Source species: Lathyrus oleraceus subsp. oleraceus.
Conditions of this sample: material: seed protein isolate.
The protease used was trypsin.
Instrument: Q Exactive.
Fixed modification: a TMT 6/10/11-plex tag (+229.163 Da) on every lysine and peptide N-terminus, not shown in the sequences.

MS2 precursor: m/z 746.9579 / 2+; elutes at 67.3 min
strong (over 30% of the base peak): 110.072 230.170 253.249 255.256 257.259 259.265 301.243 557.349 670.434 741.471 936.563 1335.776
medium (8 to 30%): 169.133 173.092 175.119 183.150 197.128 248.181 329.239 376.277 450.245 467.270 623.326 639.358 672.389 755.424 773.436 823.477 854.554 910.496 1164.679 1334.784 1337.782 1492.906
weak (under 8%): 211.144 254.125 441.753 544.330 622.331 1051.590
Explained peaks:
- y2, 173.092
- y6, 639.358
- y8, 823.477
- y9, 936.563
- y10, 1051.590
- y11, 1164.679
- b1, 329.239
- b3, 557.349
- b4, 670.434
- b5, 741.471
- b6, 854.554
- y6-NH3, 622.331
- a1, 301.243
- precursor, 1492.906
- PVNR internal, 467.270
- tag ion, 230.170
ID: VLDLAIPVNRPG, probability 99%
Error: +2.4 ppm
Intensity explained: 45%
Neutral mass: 1491.901 Da
Order taken from the database: P7-R10, P11-G12